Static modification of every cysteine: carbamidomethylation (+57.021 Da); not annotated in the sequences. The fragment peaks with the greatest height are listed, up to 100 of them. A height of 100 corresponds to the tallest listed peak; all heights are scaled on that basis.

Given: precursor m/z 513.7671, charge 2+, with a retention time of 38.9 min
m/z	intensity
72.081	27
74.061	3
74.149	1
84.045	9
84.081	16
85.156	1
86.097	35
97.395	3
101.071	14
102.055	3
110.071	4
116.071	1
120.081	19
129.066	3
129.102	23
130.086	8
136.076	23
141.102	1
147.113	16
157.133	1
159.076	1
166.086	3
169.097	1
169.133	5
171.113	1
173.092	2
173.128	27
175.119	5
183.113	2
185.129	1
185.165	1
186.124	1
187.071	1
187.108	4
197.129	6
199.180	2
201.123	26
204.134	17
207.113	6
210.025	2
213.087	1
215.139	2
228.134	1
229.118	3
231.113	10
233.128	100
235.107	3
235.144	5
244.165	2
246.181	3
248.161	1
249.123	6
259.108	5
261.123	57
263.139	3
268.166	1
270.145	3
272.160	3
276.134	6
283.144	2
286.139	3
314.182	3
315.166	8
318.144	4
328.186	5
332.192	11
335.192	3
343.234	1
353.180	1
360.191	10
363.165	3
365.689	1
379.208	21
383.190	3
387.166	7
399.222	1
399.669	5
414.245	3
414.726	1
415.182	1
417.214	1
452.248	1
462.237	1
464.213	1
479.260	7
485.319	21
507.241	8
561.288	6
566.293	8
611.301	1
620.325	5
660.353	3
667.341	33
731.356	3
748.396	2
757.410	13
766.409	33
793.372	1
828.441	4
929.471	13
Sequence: PYVTSFQGK
How sure: 0.99
Not ruled out: none
Mods: none | Cleavages seen: 8 of 8 | Organism: Porites lobata | Order taken from the database: none
Peak annotations:
- y1+, 147.113
- y2+, 204.134
- y3+, 332.192
- y4+, 479.260
- y5+, 566.293
- y6+, 667.341
- y7+, 766.409
- y8+, 929.471
- b2+, 261.123
- b3+, 360.191
- y1-H2O+, 129.102
- y1-NH3+, 130.086
- y2-H2O+, 186.124
- y2-NH3+, 187.108
- y3-H2O+, 314.182
- y3-NH3+, 315.166
- y4-NH3+, 462.237
- y7-H2O+, 748.396
- a2+, 233.128
- int. VT-CO, 173.128
- int. VT-H2O, 183.113
- int. VT, 201.123
- int. SF-CO, 207.113
- int. SF, 235.107
- int. YV-CO, 235.144
- int. YV, 263.139
- int. FQ, 276.134
- int. SFQ, 363.165
- int. TSFQ, 464.213
- imm(V), 72.081
- imm(T), 74.061
- imm(Q-NH3), 84.045
- imm(K-NH3), 84.081
- imm(Q), 101.071
- imm(F), 120.081
- imm(Y), 136.076

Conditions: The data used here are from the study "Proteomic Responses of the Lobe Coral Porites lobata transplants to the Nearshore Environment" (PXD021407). The sample was sourced from Porites lobata. The protease here was trypsin. MS2 spectra: HCD, acquired on Q Exactive.